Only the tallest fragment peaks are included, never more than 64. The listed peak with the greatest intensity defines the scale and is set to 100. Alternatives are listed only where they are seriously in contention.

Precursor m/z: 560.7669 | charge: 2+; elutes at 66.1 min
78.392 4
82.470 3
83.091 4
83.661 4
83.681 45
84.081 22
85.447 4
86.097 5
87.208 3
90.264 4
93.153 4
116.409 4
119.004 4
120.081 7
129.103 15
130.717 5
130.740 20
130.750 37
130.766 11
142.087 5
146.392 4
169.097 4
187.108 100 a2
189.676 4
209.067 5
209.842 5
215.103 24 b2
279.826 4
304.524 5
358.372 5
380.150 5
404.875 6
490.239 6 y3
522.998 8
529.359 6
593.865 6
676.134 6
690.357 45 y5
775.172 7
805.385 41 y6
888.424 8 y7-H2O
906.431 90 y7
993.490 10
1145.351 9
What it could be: {"DVTDTVREW": 0.99}
Mods: none | Molecular formula: C48H73N13O18 | Error: -0.4 ppm | Intensity explained: 51% | Bonds covered: 4 of 8 | Species: Homo sapiens | Measured neutral mass: 1119.519 Da | Residues whose order the peaks leave open: D1-V2, T5-V6, R7-W9

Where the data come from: The sample material stems from Homo sapiens. Proteolytic digestion was not part of the sample preparation. Instrument for these spectra: orbitrap.